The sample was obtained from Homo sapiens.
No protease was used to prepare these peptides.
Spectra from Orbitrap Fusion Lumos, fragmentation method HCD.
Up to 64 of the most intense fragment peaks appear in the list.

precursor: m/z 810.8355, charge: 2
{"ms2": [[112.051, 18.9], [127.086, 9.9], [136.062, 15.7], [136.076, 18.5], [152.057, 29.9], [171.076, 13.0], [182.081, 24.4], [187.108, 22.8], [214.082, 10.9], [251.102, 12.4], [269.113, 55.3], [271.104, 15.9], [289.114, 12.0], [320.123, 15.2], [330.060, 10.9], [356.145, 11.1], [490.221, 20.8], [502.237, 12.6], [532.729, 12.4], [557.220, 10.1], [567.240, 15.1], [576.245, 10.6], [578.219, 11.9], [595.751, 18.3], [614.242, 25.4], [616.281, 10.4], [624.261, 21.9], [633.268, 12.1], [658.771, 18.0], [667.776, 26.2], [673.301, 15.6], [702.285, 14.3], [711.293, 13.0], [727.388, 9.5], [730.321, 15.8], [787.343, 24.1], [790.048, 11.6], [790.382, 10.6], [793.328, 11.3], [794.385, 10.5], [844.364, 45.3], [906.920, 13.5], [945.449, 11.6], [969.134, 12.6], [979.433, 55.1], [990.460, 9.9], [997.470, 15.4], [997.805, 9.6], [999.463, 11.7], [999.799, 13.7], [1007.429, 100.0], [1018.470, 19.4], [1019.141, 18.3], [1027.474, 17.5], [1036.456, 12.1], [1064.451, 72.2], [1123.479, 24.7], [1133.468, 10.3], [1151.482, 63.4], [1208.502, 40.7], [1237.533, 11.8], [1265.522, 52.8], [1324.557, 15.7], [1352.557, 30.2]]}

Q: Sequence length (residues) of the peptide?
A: A total of 20 residues.

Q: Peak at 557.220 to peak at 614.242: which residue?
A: Taking the difference yields 57.022, in agreement with glycine (G), residue mass 57.021.

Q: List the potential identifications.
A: SGGGSRGGGGGGYGSGGSSY (near certain)

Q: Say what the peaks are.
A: 182.081 = y(1), 269.113 = y(2), 356.145 = y(3), 557.220 = y(6), 614.242 = y(7), 502.237 = b(6), 616.281 = b(8), 673.301 = b(9), 730.321 = b(10), 787.343 = b(11), 844.364 = b(12), 1007.429 = b(13), 1064.451 = b(14), 532.729 = b(14)^2+, 1151.482 = b(15), 576.245 = b(15)^2+, 1208.502 = b(16), 1265.522 = b(17), 633.268 = b(17)^2+, 1352.557 = b(18), 251.102 = y(2)-18, 1133.468 = b(15)-18, 567.240 = b(15)-18^2+, 595.751 = b(16)-18^2+, 624.261 = b(17)-18^2+, 667.776 = b(18)-18^2+, 711.293 = b(19)-18^2+, 979.433 = a(13), 1036.456 = a(14), 1237.533 = a(17), 1324.557 = a(18), 289.114 = int(SGGS), 136.076 = immonium Y

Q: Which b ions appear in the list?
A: b6, b8, b9, b10, b11, b12, b13, b14, b15, b16, b17 and b18.

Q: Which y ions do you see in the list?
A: y1, y2, y3, y6 and y7.